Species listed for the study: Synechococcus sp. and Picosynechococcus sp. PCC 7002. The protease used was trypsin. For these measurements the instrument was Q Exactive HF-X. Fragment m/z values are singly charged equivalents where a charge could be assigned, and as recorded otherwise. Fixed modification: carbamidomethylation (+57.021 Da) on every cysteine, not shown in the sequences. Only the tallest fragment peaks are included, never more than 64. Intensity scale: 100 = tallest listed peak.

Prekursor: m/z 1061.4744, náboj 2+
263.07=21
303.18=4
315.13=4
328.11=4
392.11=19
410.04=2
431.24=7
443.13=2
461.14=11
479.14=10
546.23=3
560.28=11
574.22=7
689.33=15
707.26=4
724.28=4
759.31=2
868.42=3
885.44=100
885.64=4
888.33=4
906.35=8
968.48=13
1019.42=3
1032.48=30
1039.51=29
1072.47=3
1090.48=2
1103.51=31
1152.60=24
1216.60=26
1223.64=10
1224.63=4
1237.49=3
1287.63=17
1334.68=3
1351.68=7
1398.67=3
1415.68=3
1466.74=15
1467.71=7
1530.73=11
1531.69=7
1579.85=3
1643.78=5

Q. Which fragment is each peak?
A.
  885.44 y7
  1103.51 y9
  1032.48 y8
  1039.51 y9-CH4SO
  1216.60 y10
  1152.60 y10-CH4SO
  263.07 b2
  392.11 b3
  1287.63 y11
  689.33 y5
  968.48 y8-CH4SO
  560.28 y4
  461.14 b4-H2O
  1530.73 y13
  479.14 b4
  906.35 b8
  431.24 y3
  574.22 b5-H2O
  1643.78 y14
  888.33 b8-H2O
  315.13 int DQA
  707.26 b6
  303.18 y2
  328.11 b3-CH4SO
  1237.49 b11
  1019.42 b9
  1415.68 y12
  1072.47 b10-H2O
  868.42 y7-NH3
  1398.67 y12-NH3
  1090.48 b10

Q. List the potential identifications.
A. M[+15.9949]DESIDQALAM[+15.9949]PVEEQQR
Confidence in the match: 99%